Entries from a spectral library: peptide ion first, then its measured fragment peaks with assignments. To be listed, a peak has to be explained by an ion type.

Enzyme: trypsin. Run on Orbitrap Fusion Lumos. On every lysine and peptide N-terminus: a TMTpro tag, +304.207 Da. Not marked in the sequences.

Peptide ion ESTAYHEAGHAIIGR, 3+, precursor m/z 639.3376
- 110.071 = 81 = imm(H)
- 136.076 = 24 = imm(Y)
- 175.118 = 16 = y(1)
- 232.140 = 16 = y(2)
- 266.125 = 13 = internal AGH
- 267.109 = 14 = internal HE
- 305.215 = 9 = cleaved tag
- 345.223 = 9 = y(3)
- 434.258 = 17 = b(1)
- 453.250 = 9 = y(9)-H2O^2+
- 458.308 = 15 = y(4)
- 493.295 = 8 = a(2)
- 497.251 = 48 = b(6)^2+
- 529.347 = 32 = y(5)
- 530.785 = 32 = y(10)^2+
- 561.769 = 39 = b(7)^2+
- 622.336 = 26 = b(3)
- 625.803 = 25 = b(9)^2+
- 666.402 = 24 = y(6)
- 693.372 = 100 = b(4)
- 723.424 = 48 = y(7)
- 729.847 = 11 = b(11)^2+
- 741.879 = 8 = y(14)^2+
- 794.462 = 77 = y(8)
- 828.438 = 25 = a(5)
- 856.437 = 100 = b(5)
- 906.484 = 12 = y(9)-NH3
- 923.503 = 67 = y(9)
- 1060.567 = 34 = y(10)
- 1223.623 = 12 = y(11)
Match probability: 99%

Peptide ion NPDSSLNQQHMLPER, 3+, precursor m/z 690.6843
- 110.071 = 22 = imm(H)
- 175.119 = 26 = y(1)
- 227.102 = 7 = internal PE
- 243.108 = 9 = internal NQ
- 269.108 = 7 = internal HM
- 305.213 = 9 = cleaved tag
- 384.188 = 23 = y(3)-NH3
- 391.703 = 14 = y(6)^2+
- 401.214 = 100 = y(3)
- 419.260 = 94 = b(1)
- 447.224 = 12 = y(7)-NH3^2+
- 511.252 = 13 = y(8)-NH3^2+
- 514.298 = 52 = y(4)
- 631.338 = 44 = b(3)
- 645.338 = 78 = y(5)
- 685.013 = 11 = parent-NH3^3+
- 685.344 = 16 = parent-NH3^3+ isotope
- 713.355 = 17 = b(10)^2+
- 718.374 = 29 = b(4)
- 778.873 = 10 = b(11)^2+
- 782.395 = 69 = y(6)
- 787.395 = 37 = b(5)-H2O
- 805.402 = 71 = b(5)
- 826.900 = 17 = b(12)-NH3^2+
- 910.456 = 31 = y(7)
- 918.489 = 24 = b(6)
- 1021.486 = 11 = y(8)-NH3
- 1038.521 = 22 = y(8)
- 1152.558 = 22 = y(9)
- 1288.648 = 12 = b(9)
- 1651.787 = 13 = y(14)
- 1652.779 = 18 = y(14) isotope
Match probability: 99%

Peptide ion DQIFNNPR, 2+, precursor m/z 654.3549
- 255.145 = 28 = y(2)-NH3
- 262.118 = 3 = internal FN
- 272.171 = 25 = y(2)
- 305.214 = 4 = cleaved tag
- 369.187 = 16 = y(3)-NH3
- 386.214 = 7 = y(3)
- 420.241 = 31 = b(1)
- 483.230 = 9 = y(4)-NH3
- 489.245 = 2 = internal IFNN
- 500.255 = 7 = y(4)
- 520.301 = 2 = a(2)
- 548.300 = 26 = b(2)
- 633.391 = 8 = a(3)
- 645.348 = 5 = parent-H2O^2+
- 645.842 = 9 = parent-NH3^2+
- 647.324 = 13 = y(5)
- 661.384 = 32 = b(3)
- 760.408 = 7 = y(6)
- 780.455 = 3 = a(4)
- 808.453 = 17 = b(4)
- 871.439 = 9 = y(7)-NH3
- 888.467 = 100 = y(7)
- 922.495 = 14 = b(5)
- 1008.544 = 5 = a(6)
- 1019.510 = 6 = b(6)-NH3
- 1036.536 = 16 = b(6)
Match probability: 99%

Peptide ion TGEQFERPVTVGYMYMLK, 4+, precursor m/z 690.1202
- 136.075 = 64 = imm(Y)
- 267.115 = 11 = internal YM-CO
- 282.706 = 2 = y(2)^2+
- 295.110 = 6 = internal YM
- 305.213 = 5 = cleaved tag
- 348.225 = 1 = y(3)^2+
- 406.261 = 3 = b(1)
- 451.319 = 90 = y(1)
- 463.283 = 1 = b(2)
- 564.403 = 79 = y(2)
- 576.801 = 5 = b(7)^2+
- 592.327 = 3 = b(3)
- 674.861 = 5 = b(9)^2+
- 695.443 = 29 = y(3)
- 716.378 = 7 = b(10)-H2O^2+
- 725.384 = 20 = b(10)^2+
- 774.919 = 12 = b(11)^2+
- 803.429 = 98 = b(12)^2+
- 858.506 = 12 = y(4)
- 884.960 = 100 = b(13)^2+
- 950.481 = 68 = b(14)^2+
- 996.500 = 3 = b(6)
- 1032.012 = 19 = b(15)^2+
- 1097.532 = 3 = b(16)^2+
- 1135.575 = 2 = b(7)-NH3
- 1152.587 = 1 = b(7)
- 1605.858 = 1 = b(12)
Match probability: 99%

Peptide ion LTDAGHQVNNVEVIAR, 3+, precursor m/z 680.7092
- 110.071 = 44 = imm(H)
- 175.119 = 11 = y(1)
- 229.129 = 4 = y(2)-NH3
- 246.155 = 5 = y(2)
- 266.125 = 9 = internal HQ
- 305.213 = 8 = cleaved tag
- 323.144 = 2 = internal GHQ
- 328.160 = 3 = internal VNN
- 342.214 = 3 = y(3)-NH3
- 359.239 = 8 = y(3)
- 390.302 = 3 = a(1)
- 394.181 = 6 = internal AGHQ
- 418.298 = 12 = b(1)
- 450.249 = 45 = b(6)^2+
- 458.308 = 17 = y(4)
- 505.270 = 7 = b(7)-H2O^2+
- 514.278 = 56 = b(7)^2+
- 519.347 = 4 = b(2)
- 562.311 = 4 = y(10)-H2O^2+
- 563.813 = 13 = b(8)^2+
- 587.349 = 17 = y(5)
- 634.373 = 43 = b(3)
- 675.034 = 20 = parent-NH3^3+
- 677.853 = 12 = b(10)^2+
- 686.419 = 13 = y(6)
- 703.875 = 4 = y(13)^2+
- 705.411 = 19 = b(4)
- 718.870 = 3 = b(11)-NH3^2+
- 762.431 = 100 = b(5)
- 791.911 = 8 = b(12)^2+
- 800.462 = 17 = y(7)
- 811.913 = 3 = y(15)^2+
- 841.436 = 3 = b(13)^2+
- 871.498 = 8 = a(6)
- 897.478 = 9 = y(8)-NH3
- 899.488 = 16 = b(6)
- 914.503 = 69 = y(8)
- 996.539 = 6 = y(9)-NH3
- 1013.571 = 71 = y(9)
- 1123.616 = 5 = y(10)-H2O
- 1124.604 = 20 = y(10)-NH3
- 1141.632 = 42 = y(10)
- 1278.683 = 3 = y(11)
- 1318.670 = 2 = y(12)-NH3
- 1335.713 = 8 = y(12)
- 1406.737 = 3 = y(13)
- 1622.814 = 2 = y(15)
Match probability: 99%

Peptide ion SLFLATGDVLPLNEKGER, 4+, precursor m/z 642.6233
- 120.081 = 17 = imm(F)
- 215.102 = 4 = internal DV
- 272.124 = 5 = internal GDV
- 274.104 = 17 = internal TGD
- 305.216 = 4 = cleaved tag
- 345.139 = 4 = internal ATGD
- 392.247 = 11 = b(1)
- 397.247 = 4 = y(4)^2+
- 416.241 = 7 = y(8)^3+
- 477.334 = 4 = a(2)
- 505.330 = 49 = b(2)
- 518.788 = 7 = y(6)^2+
- 623.857 = 92 = y(8)^2+
- 652.398 = 100 = b(3)
- 680.399 = 31 = y(9)^2+
- 729.933 = 18 = y(10)^2+
- 737.489 = 5 = a(4)
- 765.482 = 38 = b(4)
- 787.444 = 11 = y(11)^2+
- 815.953 = 26 = y(12)^2+
- 836.521 = 17 = b(5)
- 866.482 = 19 = y(13)^2+
- 892.996 = 5 = y(14)-H2O^2+
- 901.998 = 10 = y(14)^2+
- 1091.596 = 7 = b(8)-H2O
- 1246.702 = 20 = y(8)
Match probability: 99%